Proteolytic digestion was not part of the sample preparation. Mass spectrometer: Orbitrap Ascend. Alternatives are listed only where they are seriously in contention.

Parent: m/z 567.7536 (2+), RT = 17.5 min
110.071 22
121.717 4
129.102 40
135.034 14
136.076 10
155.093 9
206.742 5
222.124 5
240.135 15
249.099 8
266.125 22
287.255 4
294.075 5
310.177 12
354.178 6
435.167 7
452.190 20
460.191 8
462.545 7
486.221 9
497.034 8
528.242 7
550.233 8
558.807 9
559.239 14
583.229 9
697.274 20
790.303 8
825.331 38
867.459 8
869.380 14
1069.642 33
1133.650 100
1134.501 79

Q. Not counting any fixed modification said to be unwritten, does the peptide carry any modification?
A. No modification to report.

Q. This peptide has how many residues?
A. Residues: 9.

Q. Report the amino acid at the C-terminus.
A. Y, tyrosine.

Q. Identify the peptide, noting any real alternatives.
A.
#1 HQGEMNQKY (99%)

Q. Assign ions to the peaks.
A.
  110.071 imm H
  136.076 imm Y
  249.099 b2-NH3+
  266.125 b2+
  310.177 y2+
  435.167 b4-NH3+
  452.190 b4+
  559.239 precursor-NH3++
  583.229 b5+
  697.274 b6+
  825.331 b7+
  869.380 y7+
  1134.501 precursor+

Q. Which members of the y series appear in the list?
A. y2 and y7.

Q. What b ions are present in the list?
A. b2, b4, b5, b6 and b7.

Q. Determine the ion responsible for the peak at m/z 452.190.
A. The identity of the m/z 452.190 peak is b4+: the first 4 residues (HQGE), charge 1+.

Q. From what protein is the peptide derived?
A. Intraflagellar transport protein 74 homolog (IFT74, Q96LB3), residues 350 to 358.